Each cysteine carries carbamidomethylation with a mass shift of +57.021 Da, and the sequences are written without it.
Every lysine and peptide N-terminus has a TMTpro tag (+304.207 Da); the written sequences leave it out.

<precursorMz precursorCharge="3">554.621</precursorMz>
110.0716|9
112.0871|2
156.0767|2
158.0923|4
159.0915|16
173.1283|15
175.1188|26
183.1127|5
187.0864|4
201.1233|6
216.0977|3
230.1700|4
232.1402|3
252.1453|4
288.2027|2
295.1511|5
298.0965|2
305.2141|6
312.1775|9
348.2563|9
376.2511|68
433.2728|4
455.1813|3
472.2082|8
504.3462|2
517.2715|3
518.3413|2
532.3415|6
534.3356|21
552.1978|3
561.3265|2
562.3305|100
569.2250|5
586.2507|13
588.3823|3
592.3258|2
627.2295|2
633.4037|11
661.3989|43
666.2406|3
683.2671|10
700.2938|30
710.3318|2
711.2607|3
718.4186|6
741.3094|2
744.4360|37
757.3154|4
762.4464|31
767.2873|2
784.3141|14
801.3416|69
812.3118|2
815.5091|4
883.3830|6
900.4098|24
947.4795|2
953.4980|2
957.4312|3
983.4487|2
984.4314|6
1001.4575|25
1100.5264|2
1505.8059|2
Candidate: AWVTVTNNCHR [99%]
Molecular formula: C65[13C]7H113N21[15N]2O20S; Cleavages seen: 10 of 10; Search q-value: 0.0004; Protein match: Titin (TTN, A0A9F5I8Y1); Residues whose order the peaks leave open: none
Matched peaks: 562.3305 (b2); 801.3416 (y6); 376.2511 (b1); 661.3989 (b3); 744.4360 (b4-H2O); 762.4464 (b4); 700.2938 (y5); 175.1188 (y1); 1001.4575 (y8); 900.4098 (y7); 534.3356 (a2); 159.0915 (imm. W); 173.1283 (internal VT-CO); 784.3141 (y6-NH3); 586.2507 (y4); 633.4037 (a3); 683.2671 (y5-NH3); 348.2563 (a1); 110.0716 (imm. H); 312.1775 (y2); 472.2082 (y3); 201.1233 (internal VT); 984.4314 (y8-NH3); 305.2141 (intact tag); 883.3830 (y7-NH3); 295.1511 (y2-NH3); 569.2250 (y4-NH3); 183.1127 (internal VT-H2O); 158.0923 (y1-NH3); 455.1813 (y3-NH3); 216.0977 (internal TN); 298.0965 (internal CH); 1100.5264 (y9); 983.4487 (y8-H2O); 112.0871 (imm. R-NH3)

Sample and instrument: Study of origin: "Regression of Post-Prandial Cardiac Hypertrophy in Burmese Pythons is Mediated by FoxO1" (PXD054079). The specimen is from Python bivittatus. The sample: material: heart ventricle tissue; mixed: pooled feeding timepoints (TMT multiplex). The digesting enzyme was trypsin. The instrument in this experiment was Q Exactive HF-X. Fragments with a clear isotope pattern were recalculated as singly charged ions.